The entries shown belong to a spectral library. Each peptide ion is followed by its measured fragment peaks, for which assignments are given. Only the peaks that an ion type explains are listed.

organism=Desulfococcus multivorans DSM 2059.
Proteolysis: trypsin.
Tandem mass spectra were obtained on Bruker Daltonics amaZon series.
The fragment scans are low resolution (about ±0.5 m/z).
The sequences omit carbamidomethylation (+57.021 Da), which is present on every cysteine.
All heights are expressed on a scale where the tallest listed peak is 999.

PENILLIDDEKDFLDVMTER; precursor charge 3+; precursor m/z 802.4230
Peak: 175.40, Intensity: 52 (y1)
Peak: 341.01, Intensity: 144 (b3 or b6 2+)
Peak: 405.41, Intensity: 159 (y3)
Peak: 454.40, Intensity: 104 (b4)
Peak: 536.41, Intensity: 187 (y4)
Peak: 550.41, Intensity: 203 (b5-NH3)
Peak: 617.40, Intensity: 84 (y5-H2O)
Peak: 627.81, Intensity: 205 (y10 2+)
Peak: 635.41, Intensity: 220 (y5)
Peak: 698.81, Intensity: 307 (b12 2+)
Peak: 749.41, Intensity: 371 (y12 2+)
Peak: 750.34, Intensity: 861 (y6)
Peak: 771.87, Intensity: 70 (b13 2+)
Peak: 796.41, Intensity: 999 (parent-H2O 3+)
Peak: 806.69, Intensity: 52 (y13 2+)
Peak: 828.41, Intensity: 260 (b14 2+)
Peak: 885.86, Intensity: 412 (b15 2+)
Peak: 976.81, Intensity: 275 (y16 2+)
Peak: 1001.01, Intensity: 462 (b17 2+)
Peak: 1010.41, Intensity: 230 (y8)
Posterior probability: 0.99

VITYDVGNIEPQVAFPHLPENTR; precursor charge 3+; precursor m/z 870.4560
Peak: 433.78, Intensity: 77 (y7 2+)
Peak: 555.72, Intensity: 109 (y9 2+)
Peak: 591.29, Intensity: 96 (y10 2+)
Peak: 753.36, Intensity: 445 (y13 2+)
Peak: 766.33, Intensity: 313 (y20 3+)
Peak: 799.88, Intensity: 454 (y21 3+)
Peak: 817.85, Intensity: 999 (y14 2+)
Peak: 824.41, Intensity: 87 (b15 2+)
Peak: 848.46, Intensity: 115 (y7-H2O)
Peak: 864.87, Intensity: 686 (parent-H2O 3+)
Peak: 874.61, Intensity: 95 (y15 2+)
Peak: 931.35, Intensity: 330 (y16 2+)
Peak: 960.42, Intensity: 877 (y17 2+)
Peak: 975.57, Intensity: 591 (b9)
Peak: 1009.54, Intensity: 150 (y18 2+)
Peak: 1067.39, Intensity: 131 (y19 2+)
Peak: 1101.62, Intensity: 211 (b20-H2O 2+)
Peak: 1198.92, Intensity: 500 (y21 2+)
Peak: 1499.68, Intensity: 92 (b14)
Posterior probability: 0.99

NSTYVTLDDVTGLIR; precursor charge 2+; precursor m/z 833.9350
Peak: 288.10, Intensity: 380 (y2)
Peak: 401.33, Intensity: 146 (y3)
Peak: 458.29, Intensity: 861 (y4)
Peak: 547.26, Intensity: 61 (b5-H2O)
Peak: 548.19, Intensity: 117 (b5-NH3)
Peak: 559.33, Intensity: 797 (y5)
Peak: 565.25, Intensity: 218 (b5)
Peak: 658.50, Intensity: 62 (y6)
Peak: 733.64, Intensity: 64 (y13 2+)
Peak: 761.36, Intensity: 415 (b7-H2O)
Peak: 779.42, Intensity: 81 (b7)
Peak: 825.10, Intensity: 999 (parent-H2O 2+)
Peak: 825.78, Intensity: 782 (parent-NH3 2+)
Peak: 876.41, Intensity: 73 (b8-H2O)
Peak: 888.52, Intensity: 750 (y8)
Peak: 894.41, Intensity: 124 (b8)
Peak: 1001.54, Intensity: 62 (y9)
Peak: 1090.40, Intensity: 67 (b10-H2O)
Peak: 1102.66, Intensity: 523 (y10)
Peak: 1108.59, Intensity: 339 (b10)
Peak: 1191.62, Intensity: 158 (b11-H2O)
Peak: 1201.80, Intensity: 269 (y11)
Peak: 1209.63, Intensity: 614 (b11)
Peak: 1379.70, Intensity: 498 (b13)
Peak: 1492.75, Intensity: 713 (b14)
Posterior probability: 0.99